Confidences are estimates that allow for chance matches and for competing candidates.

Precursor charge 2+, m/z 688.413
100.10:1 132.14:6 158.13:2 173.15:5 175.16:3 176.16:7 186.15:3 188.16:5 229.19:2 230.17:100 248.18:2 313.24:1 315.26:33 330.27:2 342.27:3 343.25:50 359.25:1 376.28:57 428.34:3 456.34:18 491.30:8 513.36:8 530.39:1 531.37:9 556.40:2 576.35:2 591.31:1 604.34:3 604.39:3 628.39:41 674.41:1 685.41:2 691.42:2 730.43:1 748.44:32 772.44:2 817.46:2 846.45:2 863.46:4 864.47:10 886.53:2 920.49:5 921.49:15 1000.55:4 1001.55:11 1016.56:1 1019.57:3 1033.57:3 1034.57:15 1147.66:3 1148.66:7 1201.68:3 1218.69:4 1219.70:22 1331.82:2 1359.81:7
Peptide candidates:
* (+229.16)-ILGN(+0.98)GSLDK(+229.16) - secure, 99%
Chemical formula: C55[13C]8H108N12[15N]2O19; Calculated monoisotopic mass: 1374.8124 Da; Intensity explained: 69%; Bonds covered: 8 of 8; Source protein: Large ribosomal subunit protein uL15 (rplO, P0A0F5); Position in protein: 111-119; Neutral mass: 1374.811 Da; Order not shown by the fragments: none
Fragment ions: y1 at 376.28, y2 at 491.30, y3 at 604.39, y4 at 691.42, y5 at 748.44, y6 at 863.46, y7 at 920.49, y8 at 1033.57, b1 at 343.25, b2 at 456.34, b3 at 513.36, b4 at 628.39, b5 at 685.41, b6 at 772.44, b8 at 1000.55, y1-NH3 at 359.25, y5-H2O at 730.43, a1 at 315.26, a2 at 428.34, cleaved tag at 230.17

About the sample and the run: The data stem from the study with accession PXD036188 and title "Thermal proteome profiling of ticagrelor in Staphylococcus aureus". Source species: Staphylococcus aureus. Recorded for this sample: tmt mix: ticagrelor doses and temperatures (2D thermal proteome profiling). Peptides were produced with trypsin as the protease. Instrument used: Q Exactive.